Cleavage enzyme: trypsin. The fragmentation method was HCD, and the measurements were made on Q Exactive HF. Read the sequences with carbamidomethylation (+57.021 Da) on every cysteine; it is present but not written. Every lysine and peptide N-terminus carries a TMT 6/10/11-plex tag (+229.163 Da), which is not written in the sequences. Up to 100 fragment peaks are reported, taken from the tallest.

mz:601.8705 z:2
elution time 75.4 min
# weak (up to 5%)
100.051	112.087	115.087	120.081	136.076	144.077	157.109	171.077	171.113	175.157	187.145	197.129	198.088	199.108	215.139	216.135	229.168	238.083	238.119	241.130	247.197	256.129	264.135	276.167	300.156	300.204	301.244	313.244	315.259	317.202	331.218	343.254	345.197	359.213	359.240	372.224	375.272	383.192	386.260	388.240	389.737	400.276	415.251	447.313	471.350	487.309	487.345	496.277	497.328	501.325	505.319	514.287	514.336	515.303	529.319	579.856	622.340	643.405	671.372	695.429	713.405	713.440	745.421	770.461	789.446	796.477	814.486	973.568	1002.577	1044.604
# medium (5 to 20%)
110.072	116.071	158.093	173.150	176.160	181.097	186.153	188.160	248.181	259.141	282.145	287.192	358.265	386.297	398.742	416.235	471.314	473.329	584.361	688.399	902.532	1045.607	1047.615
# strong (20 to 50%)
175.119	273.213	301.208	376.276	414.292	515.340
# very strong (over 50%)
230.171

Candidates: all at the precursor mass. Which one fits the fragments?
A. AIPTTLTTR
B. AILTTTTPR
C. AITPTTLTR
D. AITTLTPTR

Candidate C. b and y ions matched to peaks: 7 for A, 5 for B, 10 for C and 8 for D.

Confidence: very high
Matched peaks:
230.17  tag ion
175.12  y1
301.21  b1
515.34  b3
273.21  a1
414.29  b2
158.09  y1-NH3
386.30  a2
259.14  y2-NH3
282.15  int. TPT-H2O
902.53  y8
688.40  y6
796.48  b6-H2O
112.09  immonium R-NH3
300.16  int. TPT
276.17  y2
497.33  b3-H2O
713.44  b5
695.43  b5-H2O
157.11  y1-H2O
814.49  b6
789.45  y7
487.35  a3
372.22  y3-NH3
671.37  y6-NH3
514.29  int. PTTLT